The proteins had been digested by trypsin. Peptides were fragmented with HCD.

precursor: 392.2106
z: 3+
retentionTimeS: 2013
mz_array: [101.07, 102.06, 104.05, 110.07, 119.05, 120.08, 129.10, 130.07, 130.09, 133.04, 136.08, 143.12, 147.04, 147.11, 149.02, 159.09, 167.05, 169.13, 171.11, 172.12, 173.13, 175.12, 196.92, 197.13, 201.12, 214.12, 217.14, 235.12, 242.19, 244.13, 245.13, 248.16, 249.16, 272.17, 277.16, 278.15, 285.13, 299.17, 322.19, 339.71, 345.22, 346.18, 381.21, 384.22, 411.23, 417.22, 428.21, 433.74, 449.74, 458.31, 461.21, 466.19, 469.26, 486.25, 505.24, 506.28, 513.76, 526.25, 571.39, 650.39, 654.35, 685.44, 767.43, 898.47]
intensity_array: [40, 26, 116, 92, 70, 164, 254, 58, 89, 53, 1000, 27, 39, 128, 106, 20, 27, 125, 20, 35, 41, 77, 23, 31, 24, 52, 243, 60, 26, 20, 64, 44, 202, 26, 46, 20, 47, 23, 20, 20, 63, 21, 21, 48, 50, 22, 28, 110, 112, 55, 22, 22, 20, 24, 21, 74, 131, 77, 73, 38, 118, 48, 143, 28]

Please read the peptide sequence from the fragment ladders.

A precursor at m/z 392.2106 with charge 3+ means a neutral mass of 1173.610 Da.

y ladder, starting at 19.018 for water plus a proton, read from the C-terminus:
y1 147.11: +128.09 = K
y2 248.16: +101.05 = T
y3 411.23: +163.07 = Y
y4 526.25: +115.02 = D
y5 654.35: +128.10 = K
y6 767.43: +113.08 = L/I
y7 898.47: +131.04 = M
From the last y ion to the intact peptide (MH+): 276.15 = a gap that could be L/I + Y

From these steps alone: (276.15 Da)MLKDYTK. Mass does not tell L from I, so L stands for either.

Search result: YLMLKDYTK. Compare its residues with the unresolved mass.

- YL: calculated 276.147, observed 276.15
Peptide mass: 1173.610 Da (calculated).

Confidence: 0.99
Peaks accounted for:
| m/z | ion |
|---|---|
| 104.05 | imm(M) |
| 129.10 | y1-H2O |
| 130.09 | y1-NH3 |
| 136.08 | imm(Y) |
| 147.11 | y1 |
| 217.14 | internal LM-CO |
| 242.19 | internal LK |
| 244.13 | internal KD |
| 245.13 | internal LM |
| 248.16 | y2 |
| 249.16 | a2 |
| 277.16 | b2 |
| 384.22 | y6++ |
| 411.23 | y3 |
| 449.74 | y7++ |
| 506.28 | y8++ |
| 526.25 | y4 |
| 654.35 | y5 |
| 767.43 | y6 |
| 898.47 | y7 |